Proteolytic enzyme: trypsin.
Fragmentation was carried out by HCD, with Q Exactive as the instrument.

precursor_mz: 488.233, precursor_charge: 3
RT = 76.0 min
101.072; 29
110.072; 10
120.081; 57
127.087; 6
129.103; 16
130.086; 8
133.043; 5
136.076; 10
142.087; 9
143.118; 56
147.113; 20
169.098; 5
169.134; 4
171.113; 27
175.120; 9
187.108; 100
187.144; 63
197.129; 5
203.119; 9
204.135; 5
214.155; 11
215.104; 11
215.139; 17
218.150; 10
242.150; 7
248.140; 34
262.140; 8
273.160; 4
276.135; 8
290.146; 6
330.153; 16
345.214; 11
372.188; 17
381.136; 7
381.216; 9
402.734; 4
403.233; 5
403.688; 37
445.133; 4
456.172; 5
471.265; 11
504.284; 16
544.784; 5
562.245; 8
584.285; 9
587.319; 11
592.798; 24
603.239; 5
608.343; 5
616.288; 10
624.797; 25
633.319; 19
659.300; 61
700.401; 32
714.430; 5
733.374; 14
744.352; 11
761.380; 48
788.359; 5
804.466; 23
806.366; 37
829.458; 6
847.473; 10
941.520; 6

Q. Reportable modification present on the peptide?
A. Yes, modified as follows: carbamidomethylation on C3 and oxidation on M4.

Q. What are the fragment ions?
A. 101.07: immonium Q, 110.07: immonium H, 129.10: y1-H2O, 130.09: y1-NH3, 133.04: immonium C(cam), 136.08: immonium Y, 147.11: y1, 187.11: a2, 215.10: b2, 218.15: y2, 381.22: y3, 402.73: y7++, 445.13: internal C[Carbamidomethyl]M[Oxidation]H, 471.27: y8++, 544.78: y9++, 587.32: internal PVQVY, 592.80: y10-CH4SO++, 608.34: y5, 616.29: y10-NH3++, 624.80: y10++, 804.47: y7, 941.52: y8

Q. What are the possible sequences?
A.
* DVC[Carbamidomethyl]M[Oxidation]HPVQVYAK	high

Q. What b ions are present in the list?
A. b2.

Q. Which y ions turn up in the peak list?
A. y1, y2, y3, y5, y7, y8, y9 and y10.